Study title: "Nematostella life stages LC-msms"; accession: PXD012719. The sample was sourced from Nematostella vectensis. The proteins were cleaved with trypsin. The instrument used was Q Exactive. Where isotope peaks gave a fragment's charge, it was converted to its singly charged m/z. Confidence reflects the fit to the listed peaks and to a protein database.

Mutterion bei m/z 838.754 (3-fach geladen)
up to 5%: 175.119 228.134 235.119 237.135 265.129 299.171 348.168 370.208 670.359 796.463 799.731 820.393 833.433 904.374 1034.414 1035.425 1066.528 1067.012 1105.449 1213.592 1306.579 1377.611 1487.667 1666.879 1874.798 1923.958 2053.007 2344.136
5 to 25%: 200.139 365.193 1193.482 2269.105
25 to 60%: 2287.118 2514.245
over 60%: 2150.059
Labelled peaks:
ion	m/z
y1	175.119
a2	200.139
b2	228.134
int. HP	235.119
int. VH	237.135
int. QGI	299.171
b3	365.193
y18-H2O++	1066.528
y18-NH3++	1067.012
y16	1923.958
y17	2053.007
y18	2150.059
y19-H2O	2269.105
y19	2287.118
precursor	2514.245
Proposed sequence: [Carbamidomethyl]-AVHPEEELRGFAQYQQGIQTR, doubtful, 35%
Observed mass: 2513.240 Da